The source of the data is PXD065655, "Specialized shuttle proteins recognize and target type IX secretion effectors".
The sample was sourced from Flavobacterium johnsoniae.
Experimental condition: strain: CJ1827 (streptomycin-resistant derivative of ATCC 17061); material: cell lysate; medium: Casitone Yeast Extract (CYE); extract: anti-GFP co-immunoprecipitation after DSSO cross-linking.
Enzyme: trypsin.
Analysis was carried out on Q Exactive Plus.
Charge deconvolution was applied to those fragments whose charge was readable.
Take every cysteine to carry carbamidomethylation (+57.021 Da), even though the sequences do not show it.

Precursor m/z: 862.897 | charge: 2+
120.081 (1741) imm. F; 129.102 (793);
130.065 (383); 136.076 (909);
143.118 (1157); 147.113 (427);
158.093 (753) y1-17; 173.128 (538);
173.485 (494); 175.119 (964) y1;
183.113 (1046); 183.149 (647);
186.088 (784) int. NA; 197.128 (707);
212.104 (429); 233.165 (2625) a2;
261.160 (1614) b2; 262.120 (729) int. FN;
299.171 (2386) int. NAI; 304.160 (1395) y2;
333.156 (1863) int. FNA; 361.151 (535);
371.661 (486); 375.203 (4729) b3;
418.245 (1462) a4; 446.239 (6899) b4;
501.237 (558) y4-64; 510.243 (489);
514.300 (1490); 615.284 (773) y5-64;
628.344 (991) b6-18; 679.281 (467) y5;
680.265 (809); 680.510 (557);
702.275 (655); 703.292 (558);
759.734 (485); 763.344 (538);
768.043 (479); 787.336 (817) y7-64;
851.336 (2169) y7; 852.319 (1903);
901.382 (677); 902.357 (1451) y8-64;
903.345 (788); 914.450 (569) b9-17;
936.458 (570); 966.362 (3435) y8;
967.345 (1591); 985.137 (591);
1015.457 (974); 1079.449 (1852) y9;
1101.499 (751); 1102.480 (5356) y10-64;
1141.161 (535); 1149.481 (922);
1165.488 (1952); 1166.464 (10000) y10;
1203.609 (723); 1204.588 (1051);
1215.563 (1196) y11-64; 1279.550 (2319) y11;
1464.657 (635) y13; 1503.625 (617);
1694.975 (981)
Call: IFNAISLN(+0.98)GDNM(+15.99)NER 45%; IFNAISLNGDNM(+15.99)N(+0.98)ER 45%; IFNAISLNGDN(+0.98)M(+15.99)NER 10%
Protein's organism: Flavobacterium johnsoniae